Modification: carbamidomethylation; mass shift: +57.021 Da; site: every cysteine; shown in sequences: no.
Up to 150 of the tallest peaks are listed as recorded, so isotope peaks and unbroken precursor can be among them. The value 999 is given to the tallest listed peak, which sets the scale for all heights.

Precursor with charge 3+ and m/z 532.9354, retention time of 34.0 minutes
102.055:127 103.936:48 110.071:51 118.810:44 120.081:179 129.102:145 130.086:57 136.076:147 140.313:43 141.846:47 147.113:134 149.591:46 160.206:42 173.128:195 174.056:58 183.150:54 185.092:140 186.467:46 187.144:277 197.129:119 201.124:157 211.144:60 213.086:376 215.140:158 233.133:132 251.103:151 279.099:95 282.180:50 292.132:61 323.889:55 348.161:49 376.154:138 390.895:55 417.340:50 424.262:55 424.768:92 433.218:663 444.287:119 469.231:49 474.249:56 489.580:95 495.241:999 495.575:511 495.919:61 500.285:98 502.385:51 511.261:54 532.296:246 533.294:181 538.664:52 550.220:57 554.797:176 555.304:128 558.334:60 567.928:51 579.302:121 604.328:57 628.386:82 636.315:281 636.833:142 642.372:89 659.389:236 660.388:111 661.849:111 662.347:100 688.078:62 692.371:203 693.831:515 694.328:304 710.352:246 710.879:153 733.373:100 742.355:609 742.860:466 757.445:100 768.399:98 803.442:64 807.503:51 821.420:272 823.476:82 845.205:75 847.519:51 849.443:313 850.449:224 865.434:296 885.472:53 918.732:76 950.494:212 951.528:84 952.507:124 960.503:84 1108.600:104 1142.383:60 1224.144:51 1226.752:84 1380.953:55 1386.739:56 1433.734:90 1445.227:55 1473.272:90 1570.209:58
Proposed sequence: LPDYSSIEIM[Oxidation]REK
Reliability: 99%
Calculated monoisotopic mass: 1595.7865 Da
Precursor error: -1.3 ppm
Backbone bonds with an ion: 9 of 12
Source protein: E3 ubiquitin-protein ligase TRIP12 (TRIP12, Q14669)
Residues: 1965-1977
Order not fixed by the main ion series: S6-I7, M10-E12
Annotation: 147.113 y(1), 579.302 y(4), 692.371 y(5), 821.420 y(6), 511.261 y(8)++, 554.797 y(9)++, 636.315 y(10)++, 693.831 y(11)++, 742.355 y(12)++, 495.241 y(12)+++, 211.144 b(2), 129.102 y(1)-H2O, 130.086 y(1)-NH3, 183.150 a(2), 102.055 Imm-E, 136.076 Imm-Y, 495.575 y(12)+++ isotope, 555.304 y(9)++ isotope, 694.328 y(11)++ isotope, 742.860 y(12)++ isotope

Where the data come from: The sample originates from Homo sapiens. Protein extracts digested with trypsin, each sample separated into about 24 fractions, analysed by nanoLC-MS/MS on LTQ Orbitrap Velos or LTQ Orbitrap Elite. Proteins were digested with trypsin. Fragmentation was carried out by HCD.